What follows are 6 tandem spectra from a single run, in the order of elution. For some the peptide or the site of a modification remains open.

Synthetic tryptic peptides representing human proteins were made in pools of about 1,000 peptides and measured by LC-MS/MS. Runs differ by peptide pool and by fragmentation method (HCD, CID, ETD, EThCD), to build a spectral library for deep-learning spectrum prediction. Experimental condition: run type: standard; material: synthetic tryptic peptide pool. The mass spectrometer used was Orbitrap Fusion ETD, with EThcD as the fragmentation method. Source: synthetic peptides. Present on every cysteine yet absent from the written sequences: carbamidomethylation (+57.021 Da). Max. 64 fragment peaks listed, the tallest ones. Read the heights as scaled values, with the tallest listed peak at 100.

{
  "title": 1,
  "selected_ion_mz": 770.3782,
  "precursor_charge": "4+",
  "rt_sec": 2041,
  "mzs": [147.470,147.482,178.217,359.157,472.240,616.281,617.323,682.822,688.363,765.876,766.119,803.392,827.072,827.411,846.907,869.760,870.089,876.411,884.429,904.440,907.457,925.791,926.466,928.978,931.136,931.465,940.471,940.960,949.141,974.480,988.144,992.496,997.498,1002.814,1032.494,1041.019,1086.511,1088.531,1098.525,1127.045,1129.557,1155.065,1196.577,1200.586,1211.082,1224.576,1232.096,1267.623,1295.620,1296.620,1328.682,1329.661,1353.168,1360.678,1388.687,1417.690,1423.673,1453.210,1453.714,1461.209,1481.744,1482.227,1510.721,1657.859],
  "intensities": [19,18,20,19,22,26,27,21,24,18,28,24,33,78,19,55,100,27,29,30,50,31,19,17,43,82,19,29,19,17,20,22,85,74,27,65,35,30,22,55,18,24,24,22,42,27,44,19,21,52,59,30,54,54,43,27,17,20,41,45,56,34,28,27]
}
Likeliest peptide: TGEALQAESQAPKELSQAHSDGAPLWNSR
Confidence: firm
Identified fragments:
- y24+++ isotope, 870.089
- c19++, 997.498
- y26+++ isotope, 931.465
- y23+++ isotope, 827.411
- c20++, 1041.019
- c13, 1328.682
- y24+++, 869.760
- c22++, 1127.045
- y25++, 1360.678
- y25+++, 907.457
- c28++, 1461.209
- z23++, 1232.096
- y26+++, 931.136
- c24++, 1211.082
- b11, 1086.511
- y23+++, 827.072
- z26+++, 925.791
- z20++, 1088.531
- c9, 904.440
- y16++, 884.429
- precursor-NH3++++, 766.119
- c16, 1657.859
- z16++, 876.411
- c27++, 1417.690
- c10, 1032.494
- c6, 617.323
- z11+H, 1224.576
- c7, 688.363
- y22+++, 803.392
- z22++, 1196.577
- c12, 1200.586
- b5, 472.240
- c21++, 1098.525
- y24-NH3++, 1295.620
- b4, 359.157
- c25++, 1267.623
- z17++, 940.471
- precursor-H2O++++, 765.876
- b14-NH3, 1423.673
- c18++, 928.978
- c28+++, 974.480

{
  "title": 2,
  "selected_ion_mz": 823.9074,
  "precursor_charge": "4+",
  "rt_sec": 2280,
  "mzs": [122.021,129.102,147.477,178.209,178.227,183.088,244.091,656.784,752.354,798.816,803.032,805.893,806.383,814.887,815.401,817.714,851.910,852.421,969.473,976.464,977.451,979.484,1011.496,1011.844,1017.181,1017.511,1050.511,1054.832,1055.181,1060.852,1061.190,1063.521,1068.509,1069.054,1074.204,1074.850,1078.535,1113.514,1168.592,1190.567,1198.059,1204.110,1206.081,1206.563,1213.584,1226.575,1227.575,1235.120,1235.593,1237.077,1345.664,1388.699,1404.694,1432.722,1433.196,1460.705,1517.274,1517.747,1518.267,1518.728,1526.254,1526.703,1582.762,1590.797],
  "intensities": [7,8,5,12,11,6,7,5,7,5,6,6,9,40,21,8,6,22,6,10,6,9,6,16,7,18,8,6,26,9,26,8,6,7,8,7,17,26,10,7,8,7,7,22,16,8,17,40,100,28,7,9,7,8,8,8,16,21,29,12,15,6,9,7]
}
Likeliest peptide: DQLGSSFHSHLPELHMFQTQGKIGNQVEK
Confidence: good
Identified fragments:
- c10, 1113.514
- c28+++, 1055.181
- c27++, 1517.747
- y27+++ isotope, 1017.511
- z27++, 1517.274
- z27+++, 1011.844
- c9, 976.464
- z24++, 1388.699
- y26+++, 979.484
- z26++, 1460.705
- y1-H2O, 129.102
- c11, 1226.575
- c21++, 1198.059
- y14-NH3, 1590.797
- b2, 244.091
- y27+++, 1017.181
- c7, 752.354
- c15++, 851.910

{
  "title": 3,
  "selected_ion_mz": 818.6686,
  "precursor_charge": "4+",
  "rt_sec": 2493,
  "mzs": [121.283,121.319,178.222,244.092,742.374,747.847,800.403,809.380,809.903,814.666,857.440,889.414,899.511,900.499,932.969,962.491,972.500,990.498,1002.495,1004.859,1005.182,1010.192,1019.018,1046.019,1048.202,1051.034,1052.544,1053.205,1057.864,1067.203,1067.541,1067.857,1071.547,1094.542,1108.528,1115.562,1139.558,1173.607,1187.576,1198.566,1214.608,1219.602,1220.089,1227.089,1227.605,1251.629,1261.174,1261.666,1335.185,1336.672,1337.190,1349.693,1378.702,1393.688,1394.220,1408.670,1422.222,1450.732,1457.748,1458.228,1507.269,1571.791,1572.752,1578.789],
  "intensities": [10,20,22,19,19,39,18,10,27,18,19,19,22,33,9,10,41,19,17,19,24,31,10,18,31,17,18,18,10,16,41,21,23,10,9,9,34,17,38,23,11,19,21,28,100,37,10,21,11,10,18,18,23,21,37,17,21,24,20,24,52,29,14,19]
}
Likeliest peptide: DQLGSSFHLHLPEPHIFQSEGKIGNQVEK
Confidence: firm
Identified fragments:
- c27++, 1507.269
- y26+++, 972.500
- z19++, 1067.541
- c21++, 1187.576
- c22++, 1251.629
- c10, 1139.558
- y27+++, 1010.192
- c28+++, 1048.202
- c28++, 1571.791
- c27+++, 1005.182
- y26++, 1458.228
- z8, 899.511
- c25++, 1393.688
- z22++ isotope, 1261.666
- c26++, 1457.748
- y28++, 1578.789
- y15++, 857.440
- z27+++, 1004.859
- b2, 244.092
- c8, 889.414
- c12, 1349.693
- c9, 1002.495
- c18++, 1051.034
- z11+H, 1173.607
- y18++, 1019.018
- c24++, 1336.672
- c19++, 1094.542
- z22++, 1261.174
- z17++, 962.491

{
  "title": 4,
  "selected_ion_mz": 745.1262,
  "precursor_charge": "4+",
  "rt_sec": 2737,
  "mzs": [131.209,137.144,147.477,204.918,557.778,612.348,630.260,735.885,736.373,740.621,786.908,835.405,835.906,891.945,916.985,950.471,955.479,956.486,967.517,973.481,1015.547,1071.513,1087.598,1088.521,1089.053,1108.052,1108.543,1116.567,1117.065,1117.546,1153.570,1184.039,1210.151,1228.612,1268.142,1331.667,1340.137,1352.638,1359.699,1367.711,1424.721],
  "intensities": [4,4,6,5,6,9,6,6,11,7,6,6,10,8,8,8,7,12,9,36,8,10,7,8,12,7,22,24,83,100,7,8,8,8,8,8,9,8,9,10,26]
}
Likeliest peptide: LGLSHSQLTEELVASLHTENELDQADK
Confidence: good
Identified fragments:
- c26++, 1424.721
- y17++, 956.486
- c20++, 1089.053
- y19++, 1071.513
- y15++ isotope, 835.906
- c6, 612.348
- c18++, 967.517
- c24++, 1331.667
- y16++, 891.945
- c17++, 916.985
- precursor-H2O++++, 740.621
- c21++, 1153.570
- y26+++, 955.479
- y15++, 835.405

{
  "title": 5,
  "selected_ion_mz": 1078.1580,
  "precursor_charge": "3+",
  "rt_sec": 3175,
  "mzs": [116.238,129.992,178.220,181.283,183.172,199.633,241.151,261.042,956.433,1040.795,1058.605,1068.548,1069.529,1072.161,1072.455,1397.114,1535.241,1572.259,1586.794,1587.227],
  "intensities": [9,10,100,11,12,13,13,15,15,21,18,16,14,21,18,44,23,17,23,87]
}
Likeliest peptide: LPASAPLFMLDLYHAM(ox)AGDDDEDGAPAEQR
Confidence: tentative
Identified fragments:
- y25++, 1397.114
- precursor-H2O+++, 1072.161
- z10+H, 1072.455
- c10, 1058.605
- z9, 956.433

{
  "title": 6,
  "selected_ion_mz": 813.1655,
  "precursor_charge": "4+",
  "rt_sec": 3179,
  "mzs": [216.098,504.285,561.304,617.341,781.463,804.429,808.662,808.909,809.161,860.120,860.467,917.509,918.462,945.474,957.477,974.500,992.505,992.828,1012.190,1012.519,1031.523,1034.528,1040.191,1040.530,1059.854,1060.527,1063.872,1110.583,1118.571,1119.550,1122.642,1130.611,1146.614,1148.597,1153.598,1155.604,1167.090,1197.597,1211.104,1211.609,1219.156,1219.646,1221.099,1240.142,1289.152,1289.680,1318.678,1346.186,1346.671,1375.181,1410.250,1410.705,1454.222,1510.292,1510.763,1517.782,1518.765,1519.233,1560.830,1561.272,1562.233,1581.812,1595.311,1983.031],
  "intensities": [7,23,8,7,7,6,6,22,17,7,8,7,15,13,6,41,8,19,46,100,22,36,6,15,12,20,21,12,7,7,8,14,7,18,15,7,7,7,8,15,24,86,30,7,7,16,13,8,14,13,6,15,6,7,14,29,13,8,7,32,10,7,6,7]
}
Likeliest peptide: NTLSQEVEIVEEHVTSLGLAQNPENQSRK
Confidence: good
Identified fragments:
- y27+++ isotope, 1012.519
- y27+++, 1012.190
- y26+++, 974.500
- y27++, 1517.782
- c9, 1031.523
- precursor-NH3++++, 808.909
- y19-NH3++, 1060.527
- precursor-NH3++++ isotope, 809.161
- c8, 918.462
- z28+++, 1040.530
- c10, 1130.611
- y25+++, 945.474
- c25++, 1375.181
- c5, 561.304
- b2, 216.098
- c18, 1983.031
- z5+H, 617.341
- y20++, 1118.571
- z21++, 1167.090
- y23++, 1289.152
- z8+H, 957.477
- precursor-H2O++++, 808.662